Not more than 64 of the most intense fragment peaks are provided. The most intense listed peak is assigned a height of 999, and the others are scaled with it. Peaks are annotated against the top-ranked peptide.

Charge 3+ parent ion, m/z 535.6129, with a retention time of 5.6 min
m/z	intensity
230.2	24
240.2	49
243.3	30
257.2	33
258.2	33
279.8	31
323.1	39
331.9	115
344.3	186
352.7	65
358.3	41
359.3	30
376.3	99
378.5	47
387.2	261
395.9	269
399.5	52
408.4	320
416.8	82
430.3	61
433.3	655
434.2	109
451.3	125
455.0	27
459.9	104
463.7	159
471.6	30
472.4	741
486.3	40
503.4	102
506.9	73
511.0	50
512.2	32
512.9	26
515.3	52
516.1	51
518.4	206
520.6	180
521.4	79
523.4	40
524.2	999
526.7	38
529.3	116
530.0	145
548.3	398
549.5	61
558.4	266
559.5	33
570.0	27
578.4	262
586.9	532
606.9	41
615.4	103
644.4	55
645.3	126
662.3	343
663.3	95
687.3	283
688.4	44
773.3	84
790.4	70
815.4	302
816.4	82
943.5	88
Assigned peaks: 331.9: y4(2+), 358.3: y1-H2O, 376.3: y1, 395.9: y5(2+), 408.4: b5(2+), 430.3: b2, 433.3: y2, 434.2: y2 13C, 459.9: y6(2+), 472.4: b6(2+), 524.2: y7(2+), 529.3: b7(2+), 548.3: y3, 549.5: y3 13C, 558.4: b3, 559.5: b3 13C, 586.9: b8(2+), 644.4: y4-H2O, 645.3: y4-NH3, 662.3: y4, 663.3: y4 13C, 687.3: b4, 688.4: b4 13C, 790.4: y5, 815.4: b5, 816.4: b5 13C, 943.5: b6
Suggested sequence: [TMT6plex]-EAQEQQNDGK[TMT6plex]
Probability correct: 0.99
Alternative assignments: n/a
PTMs: a TMT 6/10/11-plex tag on the N-terminus and a TMT 6/10/11-plex tag on K10
Mass error: -2.4 ppm
Bond coverage: 8 of 9
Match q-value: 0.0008
From protein: Roundabout homolog 1 (ROBO1, Q9Y6N7)
Location: 1552-1561
Taxon: Homo sapiens
Precursor neutral mass: 1603.817 Da

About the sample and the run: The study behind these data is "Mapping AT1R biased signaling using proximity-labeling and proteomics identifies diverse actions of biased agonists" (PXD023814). The sample is from Homo sapiens. Experimental condition: material: cells (streptavidin-enriched proximity-labeled proteins); genotype: doxycycline-inducible AT1R-APEX overexpression; extract: biotin-streptavidin enrichment; method: TMT multiplexed labeling, Orbitrap. The protease used was trypsin. Ion dissociation was performed by CID. Low-resolution MS/MS; allow 0.5 m/z on fragment masses.